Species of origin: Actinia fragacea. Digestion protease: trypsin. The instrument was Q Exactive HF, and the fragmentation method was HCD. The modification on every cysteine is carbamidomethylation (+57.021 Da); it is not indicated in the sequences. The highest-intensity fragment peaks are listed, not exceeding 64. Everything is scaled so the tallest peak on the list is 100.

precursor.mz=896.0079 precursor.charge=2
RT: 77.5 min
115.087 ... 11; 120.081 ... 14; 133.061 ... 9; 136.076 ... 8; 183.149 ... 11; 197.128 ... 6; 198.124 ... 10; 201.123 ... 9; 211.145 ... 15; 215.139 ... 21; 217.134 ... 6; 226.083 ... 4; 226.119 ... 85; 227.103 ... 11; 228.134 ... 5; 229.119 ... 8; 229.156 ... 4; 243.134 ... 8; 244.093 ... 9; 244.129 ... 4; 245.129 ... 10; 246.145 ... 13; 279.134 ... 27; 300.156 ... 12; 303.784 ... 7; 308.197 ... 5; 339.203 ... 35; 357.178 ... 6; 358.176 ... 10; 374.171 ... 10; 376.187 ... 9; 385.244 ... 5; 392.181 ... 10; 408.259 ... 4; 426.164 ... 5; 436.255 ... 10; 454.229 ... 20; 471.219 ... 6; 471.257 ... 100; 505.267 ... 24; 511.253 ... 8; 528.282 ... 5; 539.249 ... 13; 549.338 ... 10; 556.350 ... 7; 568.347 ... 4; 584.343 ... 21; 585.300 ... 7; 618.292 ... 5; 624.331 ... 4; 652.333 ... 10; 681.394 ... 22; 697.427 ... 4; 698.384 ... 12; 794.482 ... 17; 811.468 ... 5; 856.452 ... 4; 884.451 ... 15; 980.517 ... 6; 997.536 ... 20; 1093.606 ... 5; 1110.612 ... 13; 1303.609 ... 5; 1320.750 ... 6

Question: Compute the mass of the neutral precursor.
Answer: 1790.001 Da; that is (m/z − 1.00728) times 2.

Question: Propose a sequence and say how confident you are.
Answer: IADIGGPPYLLPLPQLN 99%

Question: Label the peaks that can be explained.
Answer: 133.061 is y1, 136.076 is immonium Y, 228.134 is y2-H2O, 229.119 is y2-NH3, 246.145 is y2, 300.156 is b3, 308.197 is int(PLP), 339.203 is int(LPQ), 357.178 is y3-NH3, 358.176 is int(PPY), 436.255 is int(PLPQ), 454.229 is y4-NH3, 471.257 is y4, 549.338 is int(PLPQL), 584.343 is y5, 624.331 is b7, 681.394 is y6, 697.427 is int(PYLLPL), 794.482 is y7, 856.452 is a9, 884.451 is b9, 997.536 is b10, 1110.612 is b11, 1320.750 is b13